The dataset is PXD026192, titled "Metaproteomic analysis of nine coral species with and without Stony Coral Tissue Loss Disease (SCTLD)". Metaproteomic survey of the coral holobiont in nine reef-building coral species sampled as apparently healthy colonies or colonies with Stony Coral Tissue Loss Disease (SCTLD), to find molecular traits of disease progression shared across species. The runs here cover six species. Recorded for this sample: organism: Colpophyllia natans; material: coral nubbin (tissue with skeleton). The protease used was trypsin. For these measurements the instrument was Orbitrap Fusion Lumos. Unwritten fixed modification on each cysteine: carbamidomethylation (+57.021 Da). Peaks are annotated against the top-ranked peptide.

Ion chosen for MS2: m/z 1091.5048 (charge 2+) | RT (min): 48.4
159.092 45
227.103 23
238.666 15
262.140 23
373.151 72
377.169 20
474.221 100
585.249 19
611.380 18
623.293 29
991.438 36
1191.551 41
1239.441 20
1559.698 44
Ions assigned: {"262.140": "y2", "377.169": "y3", "474.221": "y4", "991.438": "y8", "1559.698": "y13", "373.151": "b3", "623.293": "b5", "1191.551": "b10", "585.249": "y5-NH3", "227.103": "int PE", "159.092": "W immonium"}
Sequence: GEWIHPEIDNPEYQPDDK (90%)
Modified residues: none
Chemical formula: C97H136N24O34
Share of listed intensity explained: 90%
Bonds covered: 6 of 17
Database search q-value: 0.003
Measured neutral mass: 2180.995 Da
Order not shown by the fragments: G1-W3, I4-H5, P6-N10, P11-Q14, D17-K18